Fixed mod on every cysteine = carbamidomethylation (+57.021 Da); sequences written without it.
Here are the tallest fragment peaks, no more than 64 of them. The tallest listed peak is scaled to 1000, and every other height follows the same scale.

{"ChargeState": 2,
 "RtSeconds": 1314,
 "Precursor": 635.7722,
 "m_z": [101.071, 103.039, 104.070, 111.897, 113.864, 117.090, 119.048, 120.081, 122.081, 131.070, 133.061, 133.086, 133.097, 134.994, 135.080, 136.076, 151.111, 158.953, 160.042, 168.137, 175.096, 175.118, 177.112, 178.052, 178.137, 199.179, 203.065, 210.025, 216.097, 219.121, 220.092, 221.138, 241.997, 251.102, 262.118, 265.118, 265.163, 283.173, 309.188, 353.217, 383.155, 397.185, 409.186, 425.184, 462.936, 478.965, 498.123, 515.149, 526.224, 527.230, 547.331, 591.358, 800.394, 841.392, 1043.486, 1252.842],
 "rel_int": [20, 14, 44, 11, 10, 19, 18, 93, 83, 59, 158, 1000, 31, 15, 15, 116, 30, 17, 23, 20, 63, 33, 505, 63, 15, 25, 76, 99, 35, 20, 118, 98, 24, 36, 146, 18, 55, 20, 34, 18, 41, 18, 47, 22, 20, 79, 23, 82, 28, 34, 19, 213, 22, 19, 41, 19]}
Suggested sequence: FNFYTSQYSN - 0.99
Chemical formula: C59H75N13O19; Precursor mass error: -0.3 ppm; Explained intensity: 20%; Bond coverage: 5 of 9; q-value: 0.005; Protein: Ciliary microtubule inner protein 3 (CIMIP3, X6R8D5); Location: 63-72; Peptide ends: one end was not made by the enzyme
Peak annotations:
m/z 101.071: Imm-Q
m/z 120.081: Imm-F
m/z 133.061: y1
m/z 136.076: Imm-Y
m/z 203.065: y2-NH3
m/z 220.092: y2
m/z 262.118: b2
m/z 383.155: y3
m/z 409.186: b3

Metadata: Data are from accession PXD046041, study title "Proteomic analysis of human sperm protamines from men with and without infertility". Organism: Homo sapiens. The study assesses protamine isoforms and post-translational modifications in human sperm to find how they differ in infertile men with reduced sperm motility or low sperm count. Sperm from fertile normozoospermic men, infertile asthenozoospermic men and infertile oligoasthenoteratozoospermic men were analysed by top-down and bottom-up LC-MS. These bottom-up runs digest gel-isolated protamine bands with trypsin, chymotrypsin or elastase. Sample details: material: sperm; extract: acid-extracted protamines, gel bands of protamine 1 and 2. The proteins underwent trypsin digestion. Data acquired on Orbitrap Fusion Lumos.